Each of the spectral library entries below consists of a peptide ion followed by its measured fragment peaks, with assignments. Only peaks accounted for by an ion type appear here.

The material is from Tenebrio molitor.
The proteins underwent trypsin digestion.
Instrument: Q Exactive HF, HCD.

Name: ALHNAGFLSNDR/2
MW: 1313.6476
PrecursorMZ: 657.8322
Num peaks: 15
110.072 100 immonium H
120.081 15 immonium F
157.133 15 a2
158.092 12 y1-NH3
175.119 80 y1
252.110 25 int. HN
304.177 19 b3-H2O
322.188 38 b3
436.232 15 b4
557.261 18 y10-NH3++
565.771 49 y10++
604.306 15 y5
808.396 47 y7
879.432 50 y8
993.474 78 y9
Assignment confidence: 0.99

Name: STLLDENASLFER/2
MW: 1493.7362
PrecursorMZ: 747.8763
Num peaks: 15
120.081 32 immonium F
171.076 19 b2-H2O
175.119 38 y1
189.087 25 b2
201.123 12 int. SL
215.139 18 int. TL
284.161 80 b3-H2O
302.171 25 b3
451.230 17 y3
651.349 26 y5
722.384 22 y6
836.425 33 y7
965.471 44 y8
1080.497 100 y9
1193.581 53 y10
Assignment confidence: 0.99

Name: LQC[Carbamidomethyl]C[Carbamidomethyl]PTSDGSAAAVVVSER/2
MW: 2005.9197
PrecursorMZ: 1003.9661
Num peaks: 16
175.119 16 y1
217.082 17 int. SE
242.150 44 b2
321.069 26 int. C[Carbamidomethyl]C[Carbamidomethyl]
391.193 26 y3
402.180 29 b3
490.262 22 y4
589.329 32 y5
688.403 14 y6
759.441 16 y7
830.477 16 y8
1045.565 42 y11
1160.595 21 y12
1247.621 27 y13
1445.723 100 y15
1605.754 16 y16
Assignment confidence: 0.99